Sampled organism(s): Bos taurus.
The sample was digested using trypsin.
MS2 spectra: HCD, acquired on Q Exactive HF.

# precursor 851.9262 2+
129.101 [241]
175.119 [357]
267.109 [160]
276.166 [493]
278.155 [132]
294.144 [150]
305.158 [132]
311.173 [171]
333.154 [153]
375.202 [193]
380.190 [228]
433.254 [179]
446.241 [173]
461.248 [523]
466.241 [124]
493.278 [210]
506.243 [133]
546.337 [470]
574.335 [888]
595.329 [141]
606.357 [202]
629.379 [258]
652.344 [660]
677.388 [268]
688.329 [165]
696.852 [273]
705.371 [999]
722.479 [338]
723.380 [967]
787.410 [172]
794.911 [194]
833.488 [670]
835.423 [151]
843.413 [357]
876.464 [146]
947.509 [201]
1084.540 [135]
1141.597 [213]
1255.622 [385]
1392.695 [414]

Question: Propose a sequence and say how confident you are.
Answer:
- NPVHNGHALLMQDTR (prob. 99%)

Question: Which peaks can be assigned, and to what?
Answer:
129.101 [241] ?
175.119 [357] y1
267.109 [160] ?
276.166 [493] y2
278.155 [132] ?
294.144 [150] b3-NH3
305.158 [132] ?
311.173 [171] b3
333.154 [153] ?
375.202 [193] ?
380.190 [228] ?
433.254 [179] ?
446.241 [173] ?
461.248 [523] ?
466.241 [124] ?
493.278 [210] ?
506.243 [133] ?
546.337 [470] ?
574.335 [888] ?
595.329 [141] ?
606.357 [202] ?
629.379 [258] ?
652.344 [660] ?
677.388 [268] ?
688.329 [165] y12-NH3 2+
696.852 [273] y12 2+
705.371 [999] ?
722.479 [338] ?
723.380 [967] ?
787.410 [172] ?
794.911 [194] y14 2+
833.488 [670] ?
835.423 [151] ?
843.413 [357] prec-NH3 2+
876.464 [146] y7
947.509 [201] y8
1084.540 [135] y9
1141.597 [213] y10
1255.622 [385] y11
1392.695 [414] y12

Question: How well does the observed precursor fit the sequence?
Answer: Calculation gives m/z 851.9257, hence an error of +0.5 ppm.